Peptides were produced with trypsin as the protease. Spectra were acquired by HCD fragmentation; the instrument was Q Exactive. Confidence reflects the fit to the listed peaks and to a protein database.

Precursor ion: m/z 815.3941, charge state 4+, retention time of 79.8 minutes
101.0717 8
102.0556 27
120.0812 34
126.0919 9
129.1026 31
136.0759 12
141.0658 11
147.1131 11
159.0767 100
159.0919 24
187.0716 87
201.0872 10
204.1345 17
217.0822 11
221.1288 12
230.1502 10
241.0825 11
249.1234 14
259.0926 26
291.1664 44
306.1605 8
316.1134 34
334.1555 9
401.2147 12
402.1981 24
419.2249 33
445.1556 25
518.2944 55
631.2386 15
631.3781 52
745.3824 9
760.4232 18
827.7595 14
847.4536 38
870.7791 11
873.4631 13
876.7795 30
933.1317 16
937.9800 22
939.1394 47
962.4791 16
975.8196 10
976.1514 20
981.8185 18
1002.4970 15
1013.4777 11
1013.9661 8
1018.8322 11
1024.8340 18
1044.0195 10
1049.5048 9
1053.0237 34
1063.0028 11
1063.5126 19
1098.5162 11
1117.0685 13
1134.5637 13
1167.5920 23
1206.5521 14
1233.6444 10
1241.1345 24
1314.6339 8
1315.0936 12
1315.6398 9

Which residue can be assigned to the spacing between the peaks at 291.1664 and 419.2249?
Gap 128.0585: glutamine (Q), residue mass 128.0586.

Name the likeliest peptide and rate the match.
DAEEWFFTKTEELNREVATN[+0.9840]SELVQSGK - 99%

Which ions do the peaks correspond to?
* 101.07 = Imm-Q
* 102.06 = Imm-E
* 120.08 = Imm-F
* 129.10 = y1-H2O
* 147.11 = y1
* 159.08 = a2
* 159.09 = Imm-W
* 187.07 = b2
* 201.09 = AE internal
* 204.13 = y2
* 217.08 = TN[+0.9840] internal
* 221.13 = FT-CO internal
* 230.15 = TK internal
* 241.08 = EE-H2O internal
* 249.12 = FT internal
* 259.09 = EE internal
* 291.17 = y3
* 306.16 = WF-CO internal
* 316.11 = b3
* 334.16 = WF internal
* 401.21 = y4-H2O
* 402.20 = y4-NH3
* 419.22 = y4
* 445.16 = b4
* 518.29 = y5
* 631.24 = b5
* 631.38 = y6
* 760.42 = y7
* 827.76 = y22 3+
* 847.45 = y8
* 873.46 = y16 2+
* 876.78 = y23 3+
* 937.98 = y17 2+
* 962.48 = y9
* 981.82 = y25 3+
* 1002.50 = y18 2+
* 1013.48 = b16 2+
* 1024.83 = y26 3+
* 1044.02 = y19-H2O 2+
* 1053.02 = y19 2+
* 1063.00 = b17 2+
* 1063.51 = b17 2+ isotope
* 1098.52 = b18 2+
* 1117.07 = y20 2+
* 1134.56 = y11
* 1167.59 = y21 2+
* 1206.55 = b20 2+
* 1233.64 = y12
* 1241.13 = y22 2+

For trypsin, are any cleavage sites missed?
2 altogether: after K9 and R15.

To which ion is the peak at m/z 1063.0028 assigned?
The identity of the m/z 1063.0028 peak is b17 2+: the first 17 residues (DAEEWFFTKTEELNREV), charge 2+.

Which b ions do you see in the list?
b2, b3, b4, b5, b16, b17, b18 and b20.

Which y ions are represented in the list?
y1, y2, y3, y4, y5, y6, y7, y8, y9, y11, y12, y16, y17, y18, y19, y20, y21, y22, y23, y25 and y26.